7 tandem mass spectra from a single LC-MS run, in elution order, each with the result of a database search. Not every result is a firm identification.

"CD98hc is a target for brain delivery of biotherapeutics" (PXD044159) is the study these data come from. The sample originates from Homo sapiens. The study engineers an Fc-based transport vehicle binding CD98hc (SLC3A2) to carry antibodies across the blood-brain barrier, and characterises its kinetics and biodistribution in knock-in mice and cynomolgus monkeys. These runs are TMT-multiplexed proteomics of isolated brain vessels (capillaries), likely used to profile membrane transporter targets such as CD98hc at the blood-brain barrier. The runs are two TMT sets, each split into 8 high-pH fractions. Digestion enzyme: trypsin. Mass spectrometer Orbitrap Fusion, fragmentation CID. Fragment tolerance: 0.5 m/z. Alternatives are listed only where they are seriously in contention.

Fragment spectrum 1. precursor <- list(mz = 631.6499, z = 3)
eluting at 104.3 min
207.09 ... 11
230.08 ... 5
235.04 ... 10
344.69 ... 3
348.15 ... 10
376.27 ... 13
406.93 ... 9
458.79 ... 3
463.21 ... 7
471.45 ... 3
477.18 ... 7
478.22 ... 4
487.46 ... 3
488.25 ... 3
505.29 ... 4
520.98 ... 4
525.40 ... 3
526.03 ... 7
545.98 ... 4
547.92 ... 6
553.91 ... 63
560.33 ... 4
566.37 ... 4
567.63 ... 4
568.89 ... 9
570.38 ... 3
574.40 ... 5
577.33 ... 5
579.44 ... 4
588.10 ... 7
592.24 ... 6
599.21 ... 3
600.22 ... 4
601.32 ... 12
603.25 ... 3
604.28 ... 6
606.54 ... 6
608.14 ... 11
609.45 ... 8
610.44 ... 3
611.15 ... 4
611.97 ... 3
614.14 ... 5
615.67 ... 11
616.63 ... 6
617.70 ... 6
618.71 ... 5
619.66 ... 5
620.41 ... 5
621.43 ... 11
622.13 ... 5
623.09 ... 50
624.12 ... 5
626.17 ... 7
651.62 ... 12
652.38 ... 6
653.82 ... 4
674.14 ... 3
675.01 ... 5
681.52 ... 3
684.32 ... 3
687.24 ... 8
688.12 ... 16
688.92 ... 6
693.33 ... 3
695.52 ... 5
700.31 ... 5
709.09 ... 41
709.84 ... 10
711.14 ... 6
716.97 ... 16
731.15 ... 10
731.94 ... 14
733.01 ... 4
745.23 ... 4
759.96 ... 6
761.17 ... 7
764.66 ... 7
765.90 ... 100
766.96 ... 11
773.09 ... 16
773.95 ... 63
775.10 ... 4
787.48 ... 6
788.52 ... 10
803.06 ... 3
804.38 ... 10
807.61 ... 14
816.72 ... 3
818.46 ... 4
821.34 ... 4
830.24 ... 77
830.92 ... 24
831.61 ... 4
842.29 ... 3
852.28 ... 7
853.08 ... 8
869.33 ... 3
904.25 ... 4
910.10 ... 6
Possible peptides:
#1 AYLEDTC[+57.0215]VEWLHK[+229.1629] - confident, 99%
Modifications: carbamidomethylation on C7 and a TMT 6/10/11-plex tag on K13
Formula: C83[13C]4H130N19[15N]O25S
Calculated monoisotopic mass: 1891.9341 Da
Precursor error: -3.3 ppm
Bond coverage: 8 of 12
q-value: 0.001
Precursor neutral mass: 1891.928 Da
Residues the ladder does not order: C7-E9, W10-H12
Explained peaks: 207.09 (a(2)) | 235.04 (b(2)) | 348.15 (b(3)) | 376.27 (y(1)) | 406.93 (y(4) 2+) | 553.91 (y(11) 3+) | 592.24 (b(5)) | 601.32 (y(7) 2+) | 608.14 (y(12) 3+) | 609.45 (y(3)-NH3) | 610.44 (y(3)-NH3 iso1) | 651.62 (y(8) 2+) | 693.33 (b(6)) | 709.09 (y(9) 2+) | 830.24 (y(11) 2+)

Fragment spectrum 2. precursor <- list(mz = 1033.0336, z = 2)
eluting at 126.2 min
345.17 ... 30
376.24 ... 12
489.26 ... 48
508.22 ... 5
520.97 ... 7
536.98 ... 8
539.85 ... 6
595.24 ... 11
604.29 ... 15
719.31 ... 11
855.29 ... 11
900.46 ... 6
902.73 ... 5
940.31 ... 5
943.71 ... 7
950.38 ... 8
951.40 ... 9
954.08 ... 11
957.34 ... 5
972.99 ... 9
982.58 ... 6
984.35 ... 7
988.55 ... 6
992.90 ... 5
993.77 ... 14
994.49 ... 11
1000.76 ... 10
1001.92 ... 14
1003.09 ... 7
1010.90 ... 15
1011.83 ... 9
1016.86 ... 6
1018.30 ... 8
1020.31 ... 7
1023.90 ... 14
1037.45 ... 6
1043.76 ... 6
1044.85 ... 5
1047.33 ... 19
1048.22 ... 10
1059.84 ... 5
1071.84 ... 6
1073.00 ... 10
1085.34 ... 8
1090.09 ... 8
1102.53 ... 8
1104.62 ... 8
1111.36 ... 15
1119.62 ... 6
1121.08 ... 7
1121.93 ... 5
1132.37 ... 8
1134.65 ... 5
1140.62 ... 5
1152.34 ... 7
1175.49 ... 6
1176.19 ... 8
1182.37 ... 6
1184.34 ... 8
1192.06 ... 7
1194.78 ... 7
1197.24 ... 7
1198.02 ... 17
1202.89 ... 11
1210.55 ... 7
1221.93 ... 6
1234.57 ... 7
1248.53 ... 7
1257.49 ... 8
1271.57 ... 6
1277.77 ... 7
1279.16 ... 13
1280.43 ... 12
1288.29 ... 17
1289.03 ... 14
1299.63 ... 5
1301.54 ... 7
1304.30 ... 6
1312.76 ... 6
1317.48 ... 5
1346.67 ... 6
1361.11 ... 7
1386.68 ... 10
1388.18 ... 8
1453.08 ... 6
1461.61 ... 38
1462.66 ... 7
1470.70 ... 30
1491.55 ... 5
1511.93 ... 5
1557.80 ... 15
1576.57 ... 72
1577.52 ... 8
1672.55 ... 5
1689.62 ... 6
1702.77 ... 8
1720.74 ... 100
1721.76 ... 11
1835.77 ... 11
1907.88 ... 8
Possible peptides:
#1 [+229.1629]-N[+0.9840]YSPYYNTIDDLK[+229.1629] - confident, 98%
Modifications: a TMT 6/10/11-plex tag on the N-terminus, deamidation on N1 and a TMT 6/10/11-plex tag on K13
Formula: C89[13C]8H143N17[15N]2O30
Calculated monoisotopic mass: 2064.0457 Da
Precursor error: +3.3 ppm
Bond coverage: 10 of 12
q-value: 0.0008
Precursor neutral mass: 2064.053 Da
Residues the ladder does not order: P4-Y5, T8-I9
Explained peaks: 345.17 (b(1)) | 376.24 (y(1)) | 489.26 (y(2)) | 508.22 (b(2)) | 595.24 (b(3)) | 604.29 (y(3)) | 719.31 (y(4)) | 855.29 (b(5)) | 1018.30 (b(6)) | 1023.90 (parent-H2O 2+) | 1132.37 (b(7)) | 1210.55 (y(8)) | 1346.67 (b(9)) | 1461.61 (b(10)) | 1462.66 (b(10) iso1) | 1470.70 (y(10)) | 1557.80 (y(11)) | 1576.57 (b(11)) | 1577.52 (b(11) iso1) | 1689.62 (b(12)) | 1702.77 (y(12)-H2O) | 1720.74 (y(12)) | 1721.76 (y(12) iso1)

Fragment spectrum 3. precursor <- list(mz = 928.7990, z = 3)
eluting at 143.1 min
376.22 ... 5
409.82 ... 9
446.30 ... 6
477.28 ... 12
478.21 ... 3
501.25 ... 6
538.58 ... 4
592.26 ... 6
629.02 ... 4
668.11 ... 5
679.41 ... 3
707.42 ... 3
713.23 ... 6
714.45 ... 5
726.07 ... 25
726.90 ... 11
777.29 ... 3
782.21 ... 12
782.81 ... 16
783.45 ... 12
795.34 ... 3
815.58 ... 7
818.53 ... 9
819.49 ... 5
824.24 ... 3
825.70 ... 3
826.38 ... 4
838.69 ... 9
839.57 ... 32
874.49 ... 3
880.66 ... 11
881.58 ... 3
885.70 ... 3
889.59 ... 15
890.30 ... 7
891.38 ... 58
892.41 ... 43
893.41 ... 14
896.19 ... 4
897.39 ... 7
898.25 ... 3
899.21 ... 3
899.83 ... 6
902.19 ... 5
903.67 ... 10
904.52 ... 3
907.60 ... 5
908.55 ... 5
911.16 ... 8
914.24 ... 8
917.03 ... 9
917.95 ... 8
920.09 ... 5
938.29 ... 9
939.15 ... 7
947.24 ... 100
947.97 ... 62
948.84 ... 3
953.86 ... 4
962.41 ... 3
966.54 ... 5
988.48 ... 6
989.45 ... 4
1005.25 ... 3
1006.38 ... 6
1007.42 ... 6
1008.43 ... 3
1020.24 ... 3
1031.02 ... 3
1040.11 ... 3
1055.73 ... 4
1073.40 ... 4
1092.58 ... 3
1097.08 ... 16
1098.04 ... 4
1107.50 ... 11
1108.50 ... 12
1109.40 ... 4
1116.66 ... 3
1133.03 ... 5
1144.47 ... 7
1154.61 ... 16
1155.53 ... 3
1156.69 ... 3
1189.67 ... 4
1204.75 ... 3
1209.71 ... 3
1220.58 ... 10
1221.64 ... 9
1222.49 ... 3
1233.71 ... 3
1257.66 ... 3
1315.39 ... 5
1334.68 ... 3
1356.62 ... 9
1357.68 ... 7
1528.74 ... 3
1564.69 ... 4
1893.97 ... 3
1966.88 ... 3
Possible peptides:
#1 [+229.1629]-RGLFDEEMN[+0.9840]EILTDPSDDTK[+229.1629] - tentative, 50%
#2 something unlisted - tentative, 50%
Precursor neutral mass: 2783.375 Da
Explained peaks: 376.22 (y(1)) | 409.82 (b(5) 2+) | 446.30 (y(6) 2+) | 477.28 (y(2)) | 478.21 (y(2) iso1) | 592.26 (y(3)) | 707.42 (y(4)) | 726.07 (b(10) 2+) | 782.81 (b(11) 2+) | 818.53 (b(5)) | 819.49 (b(5) iso1) | 839.57 (b(12) 2+) | 891.38 (y(6)) | 892.41 (y(6) iso1) | 938.29 (b(14)-H2O 2+) | 947.24 (b(14) 2+) | 988.48 (y(7)-H2O) | 1006.38 (y(7)) | 1097.08 (b(17) 2+) | 1107.50 (y(8)) | 1154.61 (b(18) 2+) | 1220.58 (y(9)) | 1221.64 (y(9) iso1) | 1564.69 (b(11)) | 1893.97 (b(14)) | 1966.88 (y(15))

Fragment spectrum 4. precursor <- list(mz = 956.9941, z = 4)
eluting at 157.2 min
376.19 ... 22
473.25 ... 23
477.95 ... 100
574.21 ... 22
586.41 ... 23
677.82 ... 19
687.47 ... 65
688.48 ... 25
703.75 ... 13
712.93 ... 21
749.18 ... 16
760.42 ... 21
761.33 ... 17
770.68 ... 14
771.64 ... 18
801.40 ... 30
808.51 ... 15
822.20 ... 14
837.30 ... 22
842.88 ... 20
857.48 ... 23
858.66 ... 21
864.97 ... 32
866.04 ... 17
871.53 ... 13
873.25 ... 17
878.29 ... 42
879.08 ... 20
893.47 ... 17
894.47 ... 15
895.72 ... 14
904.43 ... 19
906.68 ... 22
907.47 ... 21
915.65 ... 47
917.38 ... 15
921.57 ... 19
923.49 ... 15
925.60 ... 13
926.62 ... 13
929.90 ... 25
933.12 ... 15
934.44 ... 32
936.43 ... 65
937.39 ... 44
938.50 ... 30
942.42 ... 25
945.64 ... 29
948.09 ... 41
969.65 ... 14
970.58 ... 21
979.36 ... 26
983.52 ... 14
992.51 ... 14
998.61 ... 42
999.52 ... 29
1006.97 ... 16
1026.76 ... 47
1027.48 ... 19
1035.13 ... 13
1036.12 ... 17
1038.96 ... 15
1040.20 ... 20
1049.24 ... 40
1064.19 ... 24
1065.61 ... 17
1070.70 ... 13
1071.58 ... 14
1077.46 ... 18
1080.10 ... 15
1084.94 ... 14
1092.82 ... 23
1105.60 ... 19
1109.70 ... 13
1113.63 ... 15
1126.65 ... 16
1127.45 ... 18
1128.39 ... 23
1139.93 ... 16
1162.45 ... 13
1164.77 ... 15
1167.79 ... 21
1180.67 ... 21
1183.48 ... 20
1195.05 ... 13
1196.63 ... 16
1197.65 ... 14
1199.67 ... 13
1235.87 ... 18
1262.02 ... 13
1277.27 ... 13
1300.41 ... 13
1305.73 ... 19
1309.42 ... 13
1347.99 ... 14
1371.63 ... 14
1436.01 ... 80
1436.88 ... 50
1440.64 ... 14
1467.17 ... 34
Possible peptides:
#1 [+229.1629]-SVGLTPGQEQGASELEGSLGEASTIEIPPGESLQAR via the M+1 peak - fairly confident, 90%
Modifications: a TMT 6/10/11-plex tag on the N-terminus
Formula: C159[13C]4H268N43[15N]O61
Calculated monoisotopic mass: 3822.9326 Da
Bond coverage: 13 of 35
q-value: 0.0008
Precursor neutral mass: 3823.947 Da (M+1 peak)
Residues the ladder does not order: S1-G3, P6-Q8, E9-A12, S13-S18, E21-I25, E26-I27, G30-E31, S32-R36
Explained peaks: 473.25 (b(3)) | 477.95 (y(9) 2+) | 574.21 (y(5)) | 586.41 (b(4)) | 687.47 (b(5)) | 688.48 (b(5) iso1) | 760.42 (y(7)) | 857.48 (y(8)) | 878.29 (y(17) 2+) | 934.44 (y(18) 2+) | 969.65 (b(8)) | 1026.76 (b(19)-H2O 2+) | 1064.19 (b(20) 2+) | 1196.63 (y(11)) | 1197.65 (y(11) iso1) | 1235.87 (y(24) 2+) | 1436.01 (b(27) 2+)

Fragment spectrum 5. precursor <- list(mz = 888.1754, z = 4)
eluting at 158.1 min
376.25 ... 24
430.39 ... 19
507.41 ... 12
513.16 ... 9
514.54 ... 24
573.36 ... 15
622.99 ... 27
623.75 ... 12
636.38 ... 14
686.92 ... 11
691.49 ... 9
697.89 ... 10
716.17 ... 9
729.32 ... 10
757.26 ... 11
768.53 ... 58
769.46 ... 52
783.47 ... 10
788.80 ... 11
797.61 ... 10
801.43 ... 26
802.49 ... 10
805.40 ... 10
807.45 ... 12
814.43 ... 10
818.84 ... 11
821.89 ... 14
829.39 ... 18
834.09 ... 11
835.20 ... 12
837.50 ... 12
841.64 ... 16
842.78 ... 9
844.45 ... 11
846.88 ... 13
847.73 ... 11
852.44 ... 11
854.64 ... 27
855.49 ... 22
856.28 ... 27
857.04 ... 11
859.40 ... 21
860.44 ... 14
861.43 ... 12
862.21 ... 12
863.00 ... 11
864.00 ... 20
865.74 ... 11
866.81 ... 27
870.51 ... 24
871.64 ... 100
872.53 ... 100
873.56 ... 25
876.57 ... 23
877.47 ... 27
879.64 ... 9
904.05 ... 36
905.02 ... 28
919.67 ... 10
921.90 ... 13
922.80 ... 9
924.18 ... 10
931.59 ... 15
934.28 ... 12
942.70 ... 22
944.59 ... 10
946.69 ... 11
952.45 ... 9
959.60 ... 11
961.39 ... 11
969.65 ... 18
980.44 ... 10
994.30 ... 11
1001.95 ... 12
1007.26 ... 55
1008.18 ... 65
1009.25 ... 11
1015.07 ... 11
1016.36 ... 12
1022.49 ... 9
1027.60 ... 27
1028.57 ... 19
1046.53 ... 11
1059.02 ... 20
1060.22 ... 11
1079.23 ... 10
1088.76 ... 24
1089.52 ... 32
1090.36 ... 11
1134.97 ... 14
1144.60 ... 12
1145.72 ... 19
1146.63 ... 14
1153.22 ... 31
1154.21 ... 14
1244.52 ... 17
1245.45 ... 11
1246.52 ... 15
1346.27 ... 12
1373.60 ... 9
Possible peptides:
#1 [+229.1629]-SPVDESGDEVQYGDVPVENGM[+15.9949]APFFEMK[+229.1629] via the M+2 peak - leaning, 80%
#2 [+229.1629]-SPVDESGDEVQYGDVPVEN[+0.9840]GM[+15.9949]APFFEMK[+229.1629] via the M+1 peak - doubtful, 10%
A deamidated peptide is hard to tell from a heavier isotope of the unmodified one.
Precursor neutral mass: 3548.672 Da (M+2 peak)
Explained peaks for the first candidate: 376.25 (y(1)) | 507.41 (y(2)) | 636.38 (y(3)) | 757.26 (b(5)) | 783.47 (y(4)) | 844.45 (b(6)) | 854.64 (b(14) 2+) | 871.64 (y(13) 2+) | 904.05 (b(15) 2+) | 952.45 (b(16) 2+) | 1001.95 (b(17) 2+) | 1007.26 (y(16) 2+) | 1016.36 (b(8)) | 1027.60 (y(6)) | 1028.57 (y(6) iso1) | 1088.76 (y(17) 2+) | 1244.52 (b(10))

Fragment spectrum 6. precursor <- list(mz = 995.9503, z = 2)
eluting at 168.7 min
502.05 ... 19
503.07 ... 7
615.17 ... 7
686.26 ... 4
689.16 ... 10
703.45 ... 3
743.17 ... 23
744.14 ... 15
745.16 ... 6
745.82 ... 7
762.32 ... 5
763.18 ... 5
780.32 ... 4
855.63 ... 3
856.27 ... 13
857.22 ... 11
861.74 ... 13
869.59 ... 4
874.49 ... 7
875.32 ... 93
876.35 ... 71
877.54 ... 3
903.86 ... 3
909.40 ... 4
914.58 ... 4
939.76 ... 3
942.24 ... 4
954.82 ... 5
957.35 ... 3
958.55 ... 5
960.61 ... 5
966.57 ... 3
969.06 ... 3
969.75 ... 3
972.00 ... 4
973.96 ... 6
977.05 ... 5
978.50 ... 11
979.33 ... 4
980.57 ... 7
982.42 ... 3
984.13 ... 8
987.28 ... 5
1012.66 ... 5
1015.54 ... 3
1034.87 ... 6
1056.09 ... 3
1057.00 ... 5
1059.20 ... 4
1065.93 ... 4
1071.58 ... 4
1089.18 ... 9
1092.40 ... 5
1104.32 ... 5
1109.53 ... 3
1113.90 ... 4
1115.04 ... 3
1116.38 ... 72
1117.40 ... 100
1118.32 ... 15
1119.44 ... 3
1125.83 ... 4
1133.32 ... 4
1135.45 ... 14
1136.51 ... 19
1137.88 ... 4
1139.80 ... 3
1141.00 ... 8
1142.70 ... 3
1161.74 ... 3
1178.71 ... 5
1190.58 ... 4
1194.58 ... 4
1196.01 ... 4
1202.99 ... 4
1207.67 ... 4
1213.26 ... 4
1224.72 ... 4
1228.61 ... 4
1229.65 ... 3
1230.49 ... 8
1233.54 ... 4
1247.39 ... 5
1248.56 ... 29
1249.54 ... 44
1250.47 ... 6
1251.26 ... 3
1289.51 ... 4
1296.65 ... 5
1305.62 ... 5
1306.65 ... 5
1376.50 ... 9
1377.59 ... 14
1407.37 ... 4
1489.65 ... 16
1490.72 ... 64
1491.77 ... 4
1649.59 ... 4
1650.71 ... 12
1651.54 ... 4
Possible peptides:
#1 [+229.1629]-ADDC[+57.0215]ALPYLGAIC[+57.0215]YC[+57.0215] - confident, 99%
Modifications: a TMT 6/10/11-plex tag on the N-terminus, carbamidomethylation on C4, carbamidomethylation on C13 and carbamidomethylation on C15
Formula: C83[13C]4H132N19[15N]O27S3
Calculated monoisotopic mass: 1989.8837 Da
Precursor error: +1.2 ppm
Bond coverage: 7 of 14
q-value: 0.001
Precursor neutral mass: 1989.886 Da
Residues the ladder does not order: A1-A5, P7-Y8, C13-C15
Explained peaks: 502.05 (y(3)) | 503.07 (y(3) iso1) | 615.17 (y(4)) | 686.26 (y(5)) | 743.17 (y(6)) | 762.32 (b(5)) | 856.27 (y(7)) | 875.32 (b(6)) | 1116.38 (y(9)) | 1117.40 (b(8)-H2O) | 1118.32 (b(8)-H2O iso1) | 1135.45 (b(8)) | 1230.49 (b(9)-H2O) | 1248.56 (b(9)) | 1305.62 (b(10)) | 1306.65 (b(10) iso1) | 1376.50 (b(11)) | 1489.65 (b(12))

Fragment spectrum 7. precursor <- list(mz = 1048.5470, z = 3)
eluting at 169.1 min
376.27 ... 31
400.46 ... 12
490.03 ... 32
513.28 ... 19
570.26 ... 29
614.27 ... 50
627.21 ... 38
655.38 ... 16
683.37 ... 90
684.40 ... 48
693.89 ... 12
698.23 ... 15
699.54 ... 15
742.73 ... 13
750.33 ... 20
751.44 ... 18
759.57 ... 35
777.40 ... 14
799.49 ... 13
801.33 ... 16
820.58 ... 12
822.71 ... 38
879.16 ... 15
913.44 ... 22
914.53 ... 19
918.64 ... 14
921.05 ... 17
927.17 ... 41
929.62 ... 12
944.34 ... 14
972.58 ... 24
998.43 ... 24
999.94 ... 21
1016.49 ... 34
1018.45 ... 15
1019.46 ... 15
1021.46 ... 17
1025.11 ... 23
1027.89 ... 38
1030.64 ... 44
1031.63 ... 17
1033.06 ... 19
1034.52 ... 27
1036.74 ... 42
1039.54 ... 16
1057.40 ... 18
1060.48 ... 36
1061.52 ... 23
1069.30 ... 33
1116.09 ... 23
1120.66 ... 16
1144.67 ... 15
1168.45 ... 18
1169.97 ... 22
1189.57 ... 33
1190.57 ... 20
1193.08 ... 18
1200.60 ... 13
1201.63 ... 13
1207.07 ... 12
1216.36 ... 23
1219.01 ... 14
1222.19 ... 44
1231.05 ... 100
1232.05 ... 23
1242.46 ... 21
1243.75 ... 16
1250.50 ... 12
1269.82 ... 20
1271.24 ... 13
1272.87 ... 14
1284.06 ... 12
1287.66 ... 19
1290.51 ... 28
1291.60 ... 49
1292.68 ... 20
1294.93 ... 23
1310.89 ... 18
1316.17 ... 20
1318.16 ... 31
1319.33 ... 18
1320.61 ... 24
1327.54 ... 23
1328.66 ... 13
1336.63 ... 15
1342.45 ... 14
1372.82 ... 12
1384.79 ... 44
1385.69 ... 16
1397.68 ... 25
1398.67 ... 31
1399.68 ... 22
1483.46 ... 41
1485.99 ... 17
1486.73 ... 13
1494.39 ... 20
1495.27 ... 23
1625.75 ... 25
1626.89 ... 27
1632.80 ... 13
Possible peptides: not identified
Precursor neutral mass: 3142.619 Da